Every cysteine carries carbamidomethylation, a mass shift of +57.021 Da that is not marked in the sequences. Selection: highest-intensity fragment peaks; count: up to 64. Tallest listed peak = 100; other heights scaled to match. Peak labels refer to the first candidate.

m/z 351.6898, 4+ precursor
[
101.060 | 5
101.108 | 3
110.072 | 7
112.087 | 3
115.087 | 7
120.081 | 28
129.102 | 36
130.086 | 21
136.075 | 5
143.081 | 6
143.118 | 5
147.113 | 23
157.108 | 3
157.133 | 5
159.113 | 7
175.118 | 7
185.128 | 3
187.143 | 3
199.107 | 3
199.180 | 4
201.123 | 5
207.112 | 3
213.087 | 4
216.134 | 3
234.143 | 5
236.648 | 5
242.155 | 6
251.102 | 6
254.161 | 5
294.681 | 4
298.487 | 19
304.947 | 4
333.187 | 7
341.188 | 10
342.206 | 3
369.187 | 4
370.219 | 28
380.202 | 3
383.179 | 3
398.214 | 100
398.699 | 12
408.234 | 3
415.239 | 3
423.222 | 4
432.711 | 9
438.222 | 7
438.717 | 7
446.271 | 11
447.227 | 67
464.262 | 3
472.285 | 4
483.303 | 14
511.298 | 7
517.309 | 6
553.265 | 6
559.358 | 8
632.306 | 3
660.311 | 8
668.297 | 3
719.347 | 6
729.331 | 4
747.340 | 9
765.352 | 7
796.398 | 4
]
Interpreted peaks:
101.11  imm(K)
112.09  imm(R-17)
120.08  imm(F)
129.10  y1-18
130.09  y1-17
147.11  y1
213.09  int PD
216.13  y2-18
234.14  y2
254.16  b2
298.49  y8^3
341.19  b3
369.19  int PDR
370.22  a4
380.20  b4-18
398.21  b4
398.70  y7^2
438.22  y8-18^2
438.72  y8-17^2
447.23  y8^2
483.30  a5
511.30  b5
660.31  int PDRFSG
796.40  y7
Sequence: RPSGIPDRFSGSK
How sure: secure, 99%
Modified residues: none
Monoisotopic mass: 1402.7317 Da
Mass error: -1.1 ppm
Matched intensity: 67%
Protein match: Immunoglobulin lambda variable 1-51 (IGLV1-51, P01701)
Location: 74-86
Protein's organism: Homo sapiens
Order not shown by the fragments: R1-P2, D7-G11

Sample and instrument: The sample is from Homo sapiens. Sample details: material: ejaculated spermatozoa. Digestion was done with trypsin. Precursors were fragmented using HCD.